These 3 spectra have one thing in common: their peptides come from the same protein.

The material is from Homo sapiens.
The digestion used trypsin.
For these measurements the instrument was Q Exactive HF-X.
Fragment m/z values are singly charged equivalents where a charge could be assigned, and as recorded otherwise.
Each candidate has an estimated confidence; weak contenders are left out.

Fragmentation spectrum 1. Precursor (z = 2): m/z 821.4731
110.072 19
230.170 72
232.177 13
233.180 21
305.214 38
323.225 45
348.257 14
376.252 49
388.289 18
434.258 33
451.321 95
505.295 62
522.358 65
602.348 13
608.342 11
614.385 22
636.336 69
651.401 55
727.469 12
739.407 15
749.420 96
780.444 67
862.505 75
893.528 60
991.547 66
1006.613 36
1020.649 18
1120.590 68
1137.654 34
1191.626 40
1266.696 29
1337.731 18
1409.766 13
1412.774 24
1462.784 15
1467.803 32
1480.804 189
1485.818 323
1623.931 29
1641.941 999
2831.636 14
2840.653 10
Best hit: [+304.2071]-AEMLLEEAK[+304.2071]
Probability: 99%
Peak identities: 305.214 tag ion | 348.257 a1 | 376.252 b1 | 451.321 y1 | 505.295 b2 | 522.358 y2 | 608.342 a3 | 636.336 b3 | 651.401 y3 | 749.420 b4 | 780.444 y4 | 862.505 b5 | 893.528 y5 | 991.547 b6 | 1006.613 y6 | 1120.590 b7 | 1137.654 y7 | 1191.626 b8 | 1266.696 y8 | 1641.941 parent

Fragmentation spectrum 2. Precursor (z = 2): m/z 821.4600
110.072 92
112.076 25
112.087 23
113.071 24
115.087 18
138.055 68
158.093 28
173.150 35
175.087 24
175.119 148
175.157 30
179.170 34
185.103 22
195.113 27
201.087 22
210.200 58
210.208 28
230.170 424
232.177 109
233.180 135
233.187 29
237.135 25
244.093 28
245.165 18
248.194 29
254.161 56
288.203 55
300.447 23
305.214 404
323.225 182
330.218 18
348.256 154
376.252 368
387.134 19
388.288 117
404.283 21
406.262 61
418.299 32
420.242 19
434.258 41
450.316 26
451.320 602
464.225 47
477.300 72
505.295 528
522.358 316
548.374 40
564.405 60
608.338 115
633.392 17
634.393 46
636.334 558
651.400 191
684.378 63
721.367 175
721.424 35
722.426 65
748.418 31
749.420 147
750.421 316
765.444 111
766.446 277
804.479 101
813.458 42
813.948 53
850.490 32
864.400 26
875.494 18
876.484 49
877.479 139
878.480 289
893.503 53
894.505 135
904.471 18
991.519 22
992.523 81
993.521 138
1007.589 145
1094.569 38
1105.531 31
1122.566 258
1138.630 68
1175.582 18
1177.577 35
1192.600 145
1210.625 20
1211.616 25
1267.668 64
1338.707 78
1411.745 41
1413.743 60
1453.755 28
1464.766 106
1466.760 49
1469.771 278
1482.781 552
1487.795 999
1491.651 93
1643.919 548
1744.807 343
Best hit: [+304.2071]-AEMLQNEAK[+304.2071]
Probability: 99%
Peak identities: 305.214 tag ion | 348.256 a1 | 376.252 b1 | 451.320 y1 | 477.300 a2 | 505.295 b2 | 522.358 y2 | 608.338 a3 | 633.392 y3-H2O | 636.334 b3 | 651.400 y3 | 721.424 a4 | 748.418 y4-NH3 | 749.420 b4 | 765.444 y4 | 875.494 y5-H2O | 876.484 y5-NH3 | 877.479 b5 | 893.503 y5 | 991.519 b6

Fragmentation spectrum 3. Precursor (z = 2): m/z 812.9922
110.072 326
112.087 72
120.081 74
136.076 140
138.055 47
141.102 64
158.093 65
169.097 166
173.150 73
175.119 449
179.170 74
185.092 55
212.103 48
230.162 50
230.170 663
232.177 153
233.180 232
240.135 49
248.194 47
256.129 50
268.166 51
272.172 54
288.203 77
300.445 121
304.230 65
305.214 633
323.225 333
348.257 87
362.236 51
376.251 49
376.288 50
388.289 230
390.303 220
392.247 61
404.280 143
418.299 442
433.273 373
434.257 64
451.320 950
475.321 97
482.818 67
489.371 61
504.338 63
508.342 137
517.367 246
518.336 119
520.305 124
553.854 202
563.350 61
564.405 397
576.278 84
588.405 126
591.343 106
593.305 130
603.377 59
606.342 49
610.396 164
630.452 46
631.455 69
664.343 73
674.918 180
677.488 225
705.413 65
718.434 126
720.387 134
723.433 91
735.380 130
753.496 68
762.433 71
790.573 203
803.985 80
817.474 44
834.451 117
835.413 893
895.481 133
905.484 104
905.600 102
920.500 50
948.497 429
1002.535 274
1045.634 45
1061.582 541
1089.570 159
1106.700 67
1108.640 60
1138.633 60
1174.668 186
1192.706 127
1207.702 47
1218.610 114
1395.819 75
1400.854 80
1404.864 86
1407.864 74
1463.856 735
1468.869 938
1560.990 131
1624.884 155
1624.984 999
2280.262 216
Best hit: [+304.2071]-QSAEDILLK[+304.2071]
Probability: 99%
Peak identities: 305.214 tag ion | 433.273 b1 | 451.320 y1 | 520.305 b2 | 563.350 a3 | 564.405 y2 | 591.343 b3 | 677.488 y3 | 720.387 b4 | 790.573 y4 | 803.985 parent-H2O++ | 835.413 b5 | 905.600 y5 | 920.500 a6 | 948.497 b6 | 1061.582 b7 | 1174.668 b8 | 1192.706 y8 | 1624.984 parent

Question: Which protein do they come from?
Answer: Laminin subunit beta-1 (LAMB1, P07942).